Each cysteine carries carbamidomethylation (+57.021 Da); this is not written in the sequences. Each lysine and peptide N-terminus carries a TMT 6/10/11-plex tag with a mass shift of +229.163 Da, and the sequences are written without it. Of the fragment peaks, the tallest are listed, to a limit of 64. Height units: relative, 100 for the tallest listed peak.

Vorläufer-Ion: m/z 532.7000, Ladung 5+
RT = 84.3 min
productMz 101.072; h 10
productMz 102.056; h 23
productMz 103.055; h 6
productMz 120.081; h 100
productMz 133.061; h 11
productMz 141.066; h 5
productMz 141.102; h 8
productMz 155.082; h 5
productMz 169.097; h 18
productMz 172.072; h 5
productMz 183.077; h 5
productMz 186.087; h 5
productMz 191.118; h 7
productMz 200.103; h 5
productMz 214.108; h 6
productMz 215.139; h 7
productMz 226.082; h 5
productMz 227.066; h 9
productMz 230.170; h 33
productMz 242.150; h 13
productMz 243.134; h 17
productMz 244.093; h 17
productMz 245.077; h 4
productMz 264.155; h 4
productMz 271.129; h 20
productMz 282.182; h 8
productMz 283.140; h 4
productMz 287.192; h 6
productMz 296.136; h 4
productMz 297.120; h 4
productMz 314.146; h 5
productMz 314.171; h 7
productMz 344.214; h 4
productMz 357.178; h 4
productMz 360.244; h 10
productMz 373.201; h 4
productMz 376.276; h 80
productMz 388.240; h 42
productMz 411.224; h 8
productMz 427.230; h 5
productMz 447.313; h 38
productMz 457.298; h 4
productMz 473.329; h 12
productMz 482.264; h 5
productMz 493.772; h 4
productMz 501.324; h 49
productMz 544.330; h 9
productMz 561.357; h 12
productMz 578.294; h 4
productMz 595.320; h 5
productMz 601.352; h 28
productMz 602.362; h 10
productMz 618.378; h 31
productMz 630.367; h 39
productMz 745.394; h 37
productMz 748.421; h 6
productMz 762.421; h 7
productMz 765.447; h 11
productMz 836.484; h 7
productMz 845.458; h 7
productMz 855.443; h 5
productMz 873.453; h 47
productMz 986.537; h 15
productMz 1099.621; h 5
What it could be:
1) GTLEDQIISANPLLEAFGNAK - 0.80
2) GTLEDQIIQANPALEAFGNAK as its M+1 isotope - 0.20
More than one peptide fits the precursor and some of the fragments.
Neutral mass: 2658.464 Da
Interpreted peaks, assuming the first:
* 101.072 = imm Q
* 102.056 = imm E
* 120.081 = imm F
* 172.072 = int. GN
* 186.087 = int. AN
* 215.139 = int. TL
* 227.066 = int. ED-H2O
* 230.170 = cleaved tag
* 242.150 = int. QI
* 243.134 = int. LE
* 244.093 = int. DQ
* 245.077 = int. ED
* 283.140 = int. ANP
* 287.192 = b1
* 314.171 = int. LEA
* 357.178 = int. DQI
* 360.244 = a2
* 376.276 = y1
* 388.240 = b2
* 447.313 = y2
* 473.329 = a3
* 501.324 = b3
* 544.330 = y3-NH3
* 561.357 = y3
* 601.352 = y4-NH3
* 618.378 = y4
* 630.367 = b4
* 745.394 = b5
* 748.421 = y5-NH3
* 765.447 = y5
* 836.484 = y6
* 845.458 = a6
* 855.443 = b6-H2O
* 873.453 = b6
* 986.537 = b7
* 1099.621 = b8

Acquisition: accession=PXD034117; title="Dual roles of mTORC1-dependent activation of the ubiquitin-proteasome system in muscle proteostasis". Sample source (organism): Mus musculus. Sample details: material: skeletal muscle. Proteolysis was carried out with trypsin. Tandem mass spectra were obtained on Q Exactive HF.